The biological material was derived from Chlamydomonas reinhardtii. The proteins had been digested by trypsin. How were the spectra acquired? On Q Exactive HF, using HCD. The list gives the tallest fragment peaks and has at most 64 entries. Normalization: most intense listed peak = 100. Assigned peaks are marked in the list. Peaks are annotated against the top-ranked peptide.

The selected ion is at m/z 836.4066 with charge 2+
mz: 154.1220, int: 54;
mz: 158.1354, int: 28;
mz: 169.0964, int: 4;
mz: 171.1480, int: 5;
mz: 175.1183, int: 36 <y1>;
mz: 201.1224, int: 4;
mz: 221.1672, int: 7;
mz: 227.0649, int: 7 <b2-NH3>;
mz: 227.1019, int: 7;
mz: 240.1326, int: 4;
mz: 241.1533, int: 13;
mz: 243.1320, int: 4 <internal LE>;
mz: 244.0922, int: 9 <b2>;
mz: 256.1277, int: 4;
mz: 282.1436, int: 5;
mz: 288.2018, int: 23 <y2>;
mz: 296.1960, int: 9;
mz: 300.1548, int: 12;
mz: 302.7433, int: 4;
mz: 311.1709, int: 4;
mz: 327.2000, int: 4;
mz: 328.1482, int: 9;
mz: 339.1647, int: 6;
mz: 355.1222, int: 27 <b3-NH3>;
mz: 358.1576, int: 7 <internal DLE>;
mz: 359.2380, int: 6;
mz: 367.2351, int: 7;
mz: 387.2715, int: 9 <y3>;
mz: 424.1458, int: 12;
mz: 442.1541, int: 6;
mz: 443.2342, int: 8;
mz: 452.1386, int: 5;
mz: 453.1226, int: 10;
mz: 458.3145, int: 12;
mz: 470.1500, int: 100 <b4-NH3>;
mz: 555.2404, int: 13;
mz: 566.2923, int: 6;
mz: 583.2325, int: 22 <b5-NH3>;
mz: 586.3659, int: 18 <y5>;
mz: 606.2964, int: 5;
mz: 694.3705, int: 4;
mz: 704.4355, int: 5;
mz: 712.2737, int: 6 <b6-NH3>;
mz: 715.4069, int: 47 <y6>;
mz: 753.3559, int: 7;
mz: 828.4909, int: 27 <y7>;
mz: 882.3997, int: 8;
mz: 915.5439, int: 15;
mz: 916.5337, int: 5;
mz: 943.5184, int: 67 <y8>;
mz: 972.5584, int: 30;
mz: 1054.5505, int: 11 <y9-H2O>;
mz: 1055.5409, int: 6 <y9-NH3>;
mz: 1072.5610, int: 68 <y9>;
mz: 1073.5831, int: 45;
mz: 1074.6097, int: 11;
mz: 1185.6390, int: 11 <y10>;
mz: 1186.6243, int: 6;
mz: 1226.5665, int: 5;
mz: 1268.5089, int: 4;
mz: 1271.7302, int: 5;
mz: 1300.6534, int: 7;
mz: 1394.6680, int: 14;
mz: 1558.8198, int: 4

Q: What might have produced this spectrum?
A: QDQDLEDIEQAVIR
Match confidence: confident, 99%
Runners-up: -

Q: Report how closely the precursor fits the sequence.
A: The calculated value is m/z 836.4128, and the resulting error is -7.5 ppm.

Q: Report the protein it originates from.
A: Syntaxin 6 (CHLRE_06g290100v5, Q8S4W5), residues 140 to 153.

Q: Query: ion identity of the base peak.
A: Peak at m/z 470.1500, assigned b4-NH3: the first 4 residues (QDQD), charge 1+ after loss of ammonia.

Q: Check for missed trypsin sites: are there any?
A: The peptide contains none.